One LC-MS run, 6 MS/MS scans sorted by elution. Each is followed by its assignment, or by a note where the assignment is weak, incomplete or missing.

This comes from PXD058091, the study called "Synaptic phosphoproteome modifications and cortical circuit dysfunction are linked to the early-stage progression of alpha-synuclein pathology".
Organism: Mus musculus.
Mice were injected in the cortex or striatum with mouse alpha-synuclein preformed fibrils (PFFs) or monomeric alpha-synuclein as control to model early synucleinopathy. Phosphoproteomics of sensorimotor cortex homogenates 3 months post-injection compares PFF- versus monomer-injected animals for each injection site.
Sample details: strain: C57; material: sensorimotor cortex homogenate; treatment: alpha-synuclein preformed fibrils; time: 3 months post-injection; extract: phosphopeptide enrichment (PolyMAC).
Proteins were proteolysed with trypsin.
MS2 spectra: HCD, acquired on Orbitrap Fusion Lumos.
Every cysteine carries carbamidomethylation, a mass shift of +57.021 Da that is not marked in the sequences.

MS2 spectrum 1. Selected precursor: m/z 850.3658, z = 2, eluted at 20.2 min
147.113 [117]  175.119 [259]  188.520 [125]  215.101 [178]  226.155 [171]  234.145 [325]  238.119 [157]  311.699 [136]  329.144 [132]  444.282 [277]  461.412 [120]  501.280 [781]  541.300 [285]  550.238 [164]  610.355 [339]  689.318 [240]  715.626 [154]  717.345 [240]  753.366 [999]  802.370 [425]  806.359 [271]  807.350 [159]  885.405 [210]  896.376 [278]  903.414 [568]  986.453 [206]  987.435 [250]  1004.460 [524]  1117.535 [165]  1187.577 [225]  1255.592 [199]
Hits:
- VDNS[Phospho]SLTGESEPQTR (prob. 55%)
- VDNSS[Phospho]LTGESEPQTR (prob. 45%)
The doubt is over which residue is modified.
Measured neutral mass: 1698.717 Da
Assigned peaks (first sequence): y1 175.119 | y4 501.280 | y6 717.345 | y8 903.414 | y9 1004.460 | y10 1117.535 | b2 215.101 | b3 329.144 | y9-H2O 986.453 | y9-NH3 987.435 | y11-NH3 1187.577 | b9-H3PO4 885.405

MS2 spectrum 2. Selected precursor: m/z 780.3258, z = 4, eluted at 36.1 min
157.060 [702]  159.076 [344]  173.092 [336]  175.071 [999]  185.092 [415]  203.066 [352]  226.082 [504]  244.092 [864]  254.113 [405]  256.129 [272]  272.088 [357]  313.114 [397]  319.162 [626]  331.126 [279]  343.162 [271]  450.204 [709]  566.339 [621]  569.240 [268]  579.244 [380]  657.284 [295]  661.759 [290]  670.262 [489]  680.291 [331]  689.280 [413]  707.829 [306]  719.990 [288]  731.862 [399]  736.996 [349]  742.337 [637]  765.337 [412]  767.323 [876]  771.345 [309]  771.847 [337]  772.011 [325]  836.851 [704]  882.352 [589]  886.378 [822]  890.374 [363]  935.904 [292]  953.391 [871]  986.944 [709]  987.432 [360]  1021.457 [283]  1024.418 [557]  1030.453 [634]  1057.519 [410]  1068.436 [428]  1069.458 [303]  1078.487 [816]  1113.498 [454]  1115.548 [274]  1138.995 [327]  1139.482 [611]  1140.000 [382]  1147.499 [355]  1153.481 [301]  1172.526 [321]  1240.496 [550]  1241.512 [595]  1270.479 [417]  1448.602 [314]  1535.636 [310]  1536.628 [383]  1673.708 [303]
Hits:
- SSSSTTASSS[Phospho]PSTVVHSAHSEAADSTEMGDK (prob. 35%)
- SSSSTTAS[Phospho]SSPSTVVHSAHSEAADSTEMGDK (prob. 15%)
- SSS[Phospho]STTASSSPSTVVHSAHSEAADSTEMGDK (prob. 10%)
- SSSSTT[Phospho]ASSSPSTVVHSAHSEAADSTEMGDK (prob. 5%)
- other (prob. 35%)
The doubt is over which residue is modified.
Measured neutral mass: 3117.274 Da
Assigned peaks (first sequence): y3 319.162 | y4 450.204 | y5 579.244 | y6 680.291 | y7 767.323 | y8 882.352 | y9 953.391 | y10 1024.418 | y11 1153.481 | y12 1240.496 | y13++ 689.280 | y14 1448.602 | y15 1535.636 | y16++ 836.851 | y17++ 886.378 | y18++ 935.904 | y21++ 1078.487 | b2 175.071 | b27+++ 890.374 | y20-NH3++ 1021.457 | y21-H2O++ 1069.458 | b2-H2O 157.060 | b3-H2O 244.092 | b4-H2O 331.126 | internal-AS 159.076 | internal-TA 173.092 | internal-PS 185.092 | internal-DS 203.066 | y15 isotope 1536.628

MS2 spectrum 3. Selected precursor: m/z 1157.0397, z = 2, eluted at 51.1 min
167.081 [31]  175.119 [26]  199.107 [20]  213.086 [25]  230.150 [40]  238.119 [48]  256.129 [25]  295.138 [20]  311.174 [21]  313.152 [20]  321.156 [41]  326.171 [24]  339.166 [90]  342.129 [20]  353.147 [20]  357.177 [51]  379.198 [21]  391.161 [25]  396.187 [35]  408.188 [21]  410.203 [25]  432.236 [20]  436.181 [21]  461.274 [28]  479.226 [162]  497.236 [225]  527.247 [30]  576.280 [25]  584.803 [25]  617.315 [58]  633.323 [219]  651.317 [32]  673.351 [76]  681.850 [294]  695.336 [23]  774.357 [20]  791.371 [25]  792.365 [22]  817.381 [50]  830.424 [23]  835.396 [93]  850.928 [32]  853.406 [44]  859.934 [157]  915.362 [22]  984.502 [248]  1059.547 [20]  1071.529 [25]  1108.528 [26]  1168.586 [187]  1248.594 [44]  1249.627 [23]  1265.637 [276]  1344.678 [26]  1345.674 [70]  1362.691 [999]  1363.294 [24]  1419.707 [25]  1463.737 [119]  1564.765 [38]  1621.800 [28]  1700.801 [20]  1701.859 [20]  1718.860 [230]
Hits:
- ASPTGT[Phospho]PGTTPPPSPGGGVGGAAWR (prob. 90%)
- ASPT[Phospho]GTPGTTPPPSPGGGVGGAAWR (prob. 5%)
The doubt is over which residue is modified.
Precursor mass error: +2.7 ppm; Protein match: Serine/threonine-protein kinase BRSK1 (Brsk1, Q5RJI5); Protein's organism: Mus musculus; Measured neutral mass: 2312.065 Da
Assigned peaks (first sequence): y1 175.119 | y3 432.236 | y6 617.315 | y9 830.424 | y11 984.502 | y12 1071.529 | y13 1168.586 | y14 1265.637 | y14++ 633.323 | y15 1362.691 | y15++ 681.850 | y16 1463.737 | y18 1621.800 | y19 1718.860 | y19++ 859.934 | b3 256.129 | b4 357.177 | y13-NH3++ 576.280 | y15-H2O 1344.678 | y15-NH3 1345.674 | y19-H2O++ 850.928 | b3-H2O 238.119 | b4-H2O 339.166 | b5-H2O 396.187 | b6-H3PO4 497.236 | b10-H3PO4 853.406 | internal-PT 199.107 | internal-PPPS 379.198

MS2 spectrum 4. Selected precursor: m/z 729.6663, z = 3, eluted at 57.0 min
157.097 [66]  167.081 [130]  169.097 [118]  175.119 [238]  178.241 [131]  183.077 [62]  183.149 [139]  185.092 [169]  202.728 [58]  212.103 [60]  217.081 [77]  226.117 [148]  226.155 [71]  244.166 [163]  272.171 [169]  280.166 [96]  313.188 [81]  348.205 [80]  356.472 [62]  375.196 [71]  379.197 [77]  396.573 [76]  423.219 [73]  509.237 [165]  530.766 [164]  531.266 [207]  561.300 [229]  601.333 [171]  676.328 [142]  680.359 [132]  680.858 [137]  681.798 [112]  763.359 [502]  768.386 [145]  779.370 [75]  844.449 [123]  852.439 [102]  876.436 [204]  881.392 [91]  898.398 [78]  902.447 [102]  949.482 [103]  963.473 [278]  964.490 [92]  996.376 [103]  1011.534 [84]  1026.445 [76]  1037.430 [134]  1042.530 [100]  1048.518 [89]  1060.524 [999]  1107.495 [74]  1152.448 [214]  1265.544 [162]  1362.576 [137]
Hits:
- QGTGS[Phospho]LSESSIPSISDTSTPR (prob. 30%)
- QGTGSLS[Phospho]ESSIPSISDTSTPR (prob. 20%)
- QGT[Phospho]GSLSESSIPSISDTSTPR (prob. 15%)
- QGTGSLSES[Phospho]SIPSISDTSTPR (prob. 10%)
- other (prob. 25%)
The doubt is over which residue is modified.
Measured neutral mass: 2185.977 Da
Assigned peaks (first sequence): y1 175.119 | y2 272.171 | y5 561.300 | y6 676.328 | y7 763.359 | y8 876.436 | y9 963.473 | y10 1060.524 | y10++ 530.766 | y10++ isotope 531.266

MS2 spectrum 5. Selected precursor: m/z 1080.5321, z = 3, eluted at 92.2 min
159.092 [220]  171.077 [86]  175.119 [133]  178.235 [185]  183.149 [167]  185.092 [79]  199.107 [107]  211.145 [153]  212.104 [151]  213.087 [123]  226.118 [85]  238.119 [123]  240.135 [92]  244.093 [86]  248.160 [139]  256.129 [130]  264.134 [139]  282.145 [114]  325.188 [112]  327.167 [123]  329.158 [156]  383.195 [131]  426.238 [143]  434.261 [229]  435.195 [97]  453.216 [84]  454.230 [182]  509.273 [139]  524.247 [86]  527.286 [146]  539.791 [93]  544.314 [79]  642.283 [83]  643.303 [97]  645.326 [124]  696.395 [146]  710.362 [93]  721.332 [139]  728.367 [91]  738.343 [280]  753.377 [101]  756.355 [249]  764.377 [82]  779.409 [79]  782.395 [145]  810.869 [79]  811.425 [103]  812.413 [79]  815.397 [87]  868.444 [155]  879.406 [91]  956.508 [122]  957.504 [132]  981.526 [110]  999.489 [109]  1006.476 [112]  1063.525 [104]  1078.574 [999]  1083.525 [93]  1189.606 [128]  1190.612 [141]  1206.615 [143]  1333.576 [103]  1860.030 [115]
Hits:
- SNT[Phospho]PTSSVPSAAVTPLNESLQPLGDYVSVTK (prob. 25%)
- S[Phospho]NTPTSSVPSAAVTPLNESLQPLGDYVSVTK (prob. 15%)
- SNTPTSS[Phospho]VPSAAVTPLNESLQPLGDYVSVTK (prob. 15%)
- SNTPTSSVPSAAVT[Phospho]PLNESLQPLGDYVSVTK (prob. 10%)
- other (prob. 35%)
The doubt is over which residue is modified.
Measured neutral mass: 3238.574 Da
Assigned peaks (first sequence): y2 248.160 | y4 434.261 | y6 696.395 | y7 811.425 | y8 868.444 | y9 981.526 | y10 1078.574 | y10++ 539.791 | y11 1206.615 | y11-NH3 1189.606 | b8-H3PO4 756.355 | internal-PSA-H2O 238.119 | internal-PSA 256.129 | internal-PLN 325.188 | internal-PSAA 327.167 | internal-PLGD 383.195 | internal-TPLN 426.238 | internal-PLNE 454.230 | internal-PSAAVT 527.286 | internal-PLGDYV 645.326 | y11-NH3 isotope 1190.612

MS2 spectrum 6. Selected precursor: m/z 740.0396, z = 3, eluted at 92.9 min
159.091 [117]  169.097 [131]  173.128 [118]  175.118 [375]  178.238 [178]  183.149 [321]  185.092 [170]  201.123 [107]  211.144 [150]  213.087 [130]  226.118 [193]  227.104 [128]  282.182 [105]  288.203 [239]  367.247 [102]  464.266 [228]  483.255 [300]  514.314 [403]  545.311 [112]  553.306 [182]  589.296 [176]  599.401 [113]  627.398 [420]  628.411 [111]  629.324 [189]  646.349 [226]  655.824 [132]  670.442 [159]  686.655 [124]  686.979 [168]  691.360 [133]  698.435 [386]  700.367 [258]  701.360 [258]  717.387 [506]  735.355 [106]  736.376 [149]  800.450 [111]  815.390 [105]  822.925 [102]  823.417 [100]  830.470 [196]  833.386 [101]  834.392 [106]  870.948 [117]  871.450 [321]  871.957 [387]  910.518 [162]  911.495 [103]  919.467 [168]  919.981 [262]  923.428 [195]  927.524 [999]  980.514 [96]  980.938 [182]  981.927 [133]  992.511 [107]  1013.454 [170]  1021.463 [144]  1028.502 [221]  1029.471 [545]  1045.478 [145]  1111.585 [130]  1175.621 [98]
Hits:
- EPT[Phospho]PSIASDISLPIATQELR (prob. 30%)
- EPTPS[Phospho]IASDISLPIATQELR (prob. 30%)
- EPTPSIASDIS[Phospho]LPIATQELR (prob. 20%)
- EPTPSIAS[Phospho]DISLPIATQELR (prob. 10%)
The doubt is over which residue is modified.
Protein match: Extended synaptotagmin-2 (Esyt2, Q3TZZ7); Protein's organism: Mus musculus; Measured neutral mass: 2217.097 Da
Assigned peaks (first sequence): y1 175.118 | y2 288.203 | y5 646.349 | y6 717.387 | y7 830.470 | y8 927.524 | y8++ 464.266 | b2 227.104 | y5-NH3 629.324 | y6-NH3 700.367 | internal-PIA 282.182